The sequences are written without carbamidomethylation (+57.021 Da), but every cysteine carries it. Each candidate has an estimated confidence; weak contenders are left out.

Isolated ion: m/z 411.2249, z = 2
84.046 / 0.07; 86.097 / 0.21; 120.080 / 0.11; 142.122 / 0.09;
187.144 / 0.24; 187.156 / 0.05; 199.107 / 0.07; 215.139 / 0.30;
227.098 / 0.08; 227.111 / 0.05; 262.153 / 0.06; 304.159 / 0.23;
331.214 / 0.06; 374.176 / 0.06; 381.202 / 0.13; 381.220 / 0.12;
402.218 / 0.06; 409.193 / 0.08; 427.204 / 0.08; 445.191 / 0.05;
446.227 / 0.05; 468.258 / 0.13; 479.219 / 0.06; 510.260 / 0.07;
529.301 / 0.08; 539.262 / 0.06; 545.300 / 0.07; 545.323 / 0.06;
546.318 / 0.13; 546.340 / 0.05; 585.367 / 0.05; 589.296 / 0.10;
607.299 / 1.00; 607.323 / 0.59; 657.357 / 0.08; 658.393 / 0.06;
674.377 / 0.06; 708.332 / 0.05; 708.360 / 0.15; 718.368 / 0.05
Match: LTPGMFR
Confidence: tentative
Alternatives: ITPEFSK [doubtful]
Measured neutral mass: 820.435 Da
Explained peaks (top candidate): 607.299 is y5, 304.159 is y5^2, 708.360 is y6, 215.139 is b2, 187.144 is a2, 402.218 is precursor-H2O^2, 199.107 is TP internal, 86.097 is imm(L/I), 120.080 is imm(F)

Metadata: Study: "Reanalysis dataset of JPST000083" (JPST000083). In terms of species, the sample is from Homo sapiens. Sample conditions: strain: 414C2 induced pluripotent stem cell line; material: cells. The peptides result from digestion with trypsin. Data acquired on TripleTOF 5600.